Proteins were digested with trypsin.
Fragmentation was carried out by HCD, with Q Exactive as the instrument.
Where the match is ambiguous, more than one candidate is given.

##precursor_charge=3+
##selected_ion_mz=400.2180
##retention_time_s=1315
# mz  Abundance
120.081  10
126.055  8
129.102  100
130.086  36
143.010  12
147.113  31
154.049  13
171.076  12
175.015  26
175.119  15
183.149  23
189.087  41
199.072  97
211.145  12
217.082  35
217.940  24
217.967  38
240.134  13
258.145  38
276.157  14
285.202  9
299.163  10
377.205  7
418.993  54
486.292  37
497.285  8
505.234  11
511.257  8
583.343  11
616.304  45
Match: SEDRKPPLEK (0.99)
Calculated mass: 1197.6354 Da
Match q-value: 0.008
Residues whose order the peaks leave open: S1-E2, D3-K5, P7-L8
Assigned peaks: 147.11: y1; 276.16: y2; 486.29: y4; 583.34: y5; 217.08: b2; 616.30: b5; 129.10: y1-H2O; 130.09: y1-NH3; 258.15: y2-H2O; 199.07: b2-H2O; 189.09: a2; 183.15: int. PL-CO; 211.15: int. PL; 285.20: int. RK; 497.29: int. DRKP